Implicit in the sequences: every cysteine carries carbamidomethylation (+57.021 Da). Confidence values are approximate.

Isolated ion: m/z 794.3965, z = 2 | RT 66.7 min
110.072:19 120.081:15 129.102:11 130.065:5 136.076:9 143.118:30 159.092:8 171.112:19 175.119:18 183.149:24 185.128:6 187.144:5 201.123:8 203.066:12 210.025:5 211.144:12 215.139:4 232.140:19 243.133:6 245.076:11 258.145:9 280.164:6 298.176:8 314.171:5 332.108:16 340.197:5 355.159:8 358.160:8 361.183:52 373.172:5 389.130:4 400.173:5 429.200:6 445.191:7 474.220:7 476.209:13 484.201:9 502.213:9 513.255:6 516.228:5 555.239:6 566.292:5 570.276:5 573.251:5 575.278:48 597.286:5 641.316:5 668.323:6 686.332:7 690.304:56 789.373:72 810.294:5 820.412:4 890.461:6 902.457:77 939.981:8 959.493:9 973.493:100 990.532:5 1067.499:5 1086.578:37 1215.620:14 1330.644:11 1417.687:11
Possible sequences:
1) GLSDELALVDVDEGR [confident]
Molecular formula: C66H110N18O27; Mass error: -0.2 ppm; Explained intensity: 77%; Backbone bonds with an ion: 13 of 14; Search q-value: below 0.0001; Source protein: Lactate dehydrogenase A like 6B (LDHAL6B, A0AC11ERU4); Position in protein: 92-106; Residues the ladder does not order: G1-L2
Labelled peaks:
- 973.493: y9
- 902.457: y8
- 789.373: y7
- 690.304: y6
- 361.183: y3
- 575.278: y5
- 1086.578: y10
- 143.118: a2
- 171.112: b2
- 232.140: y2
- 175.119: y1
- 332.108: int. SDE
- 1215.620: y11
- 476.209: y4
- 203.066: int. SD
- 245.076: int. DE
- 1417.687: y13
- 1330.644: y12
- 502.213: b5
- 258.145: b3
- 484.201: b5-18
- 201.123: int. LS
- 355.159: b4-18
- 358.160: int. DEL
- 445.191: int. LSDE
- 686.332: b7
- 474.220: a5
- 429.200: int. DELA
- 668.323: b7-18
- 243.133: int. EL
- 185.128: int. LA
- 597.286: b6-18
- 314.171: int. ELA
- 373.172: b4
- 215.139: int. EL-28

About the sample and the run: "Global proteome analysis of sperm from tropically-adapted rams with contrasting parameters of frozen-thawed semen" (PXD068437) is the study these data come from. Species: Ovis aries. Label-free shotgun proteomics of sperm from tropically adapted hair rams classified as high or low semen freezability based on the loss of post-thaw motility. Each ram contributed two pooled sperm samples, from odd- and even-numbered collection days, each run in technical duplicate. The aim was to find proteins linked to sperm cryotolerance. Experimental condition: strain: hair sheep. Enzyme: trypsin. The peptides were measured on Q Exactive Plus.